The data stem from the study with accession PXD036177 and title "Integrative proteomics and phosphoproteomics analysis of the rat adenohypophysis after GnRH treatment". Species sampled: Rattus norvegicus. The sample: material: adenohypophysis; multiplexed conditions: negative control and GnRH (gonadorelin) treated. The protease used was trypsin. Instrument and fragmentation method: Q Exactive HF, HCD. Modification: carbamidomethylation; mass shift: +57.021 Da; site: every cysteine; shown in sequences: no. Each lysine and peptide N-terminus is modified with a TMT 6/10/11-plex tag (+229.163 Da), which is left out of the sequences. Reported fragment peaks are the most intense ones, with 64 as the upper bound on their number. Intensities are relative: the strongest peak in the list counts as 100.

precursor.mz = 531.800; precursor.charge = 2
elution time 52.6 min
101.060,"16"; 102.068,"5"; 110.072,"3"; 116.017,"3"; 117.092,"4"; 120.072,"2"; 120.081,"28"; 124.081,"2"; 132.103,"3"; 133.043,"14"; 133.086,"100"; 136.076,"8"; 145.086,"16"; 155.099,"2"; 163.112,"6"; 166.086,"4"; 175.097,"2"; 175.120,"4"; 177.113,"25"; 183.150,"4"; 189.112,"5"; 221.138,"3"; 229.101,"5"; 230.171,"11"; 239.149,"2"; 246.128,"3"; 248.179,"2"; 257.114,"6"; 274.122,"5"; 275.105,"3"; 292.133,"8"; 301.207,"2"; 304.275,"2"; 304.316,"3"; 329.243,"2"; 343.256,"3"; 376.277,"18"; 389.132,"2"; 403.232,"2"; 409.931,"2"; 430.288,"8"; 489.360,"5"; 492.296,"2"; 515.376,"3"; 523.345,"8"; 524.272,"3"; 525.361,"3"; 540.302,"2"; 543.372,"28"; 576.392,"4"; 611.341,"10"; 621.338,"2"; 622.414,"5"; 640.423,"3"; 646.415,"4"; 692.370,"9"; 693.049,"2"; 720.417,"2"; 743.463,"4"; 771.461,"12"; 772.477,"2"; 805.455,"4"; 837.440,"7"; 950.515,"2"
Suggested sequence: ISIPMCL (confident)
Calculated mass: 1061.5816 Da
Observed mass: 1061.585 Da
Termini: one end was not made by the enzyme
Order not fixed by the main ion series: none
Peak assignments:
132.10: y1
133.04: Imm-C(cam)
230.17: whole tag
274.12: y2-H2O
292.13: y2
343.26: b1
430.29: b2
515.38: a3
525.36: b3-H2O
543.37: b3
622.41: b4-H2O
640.42: b4
771.46: b5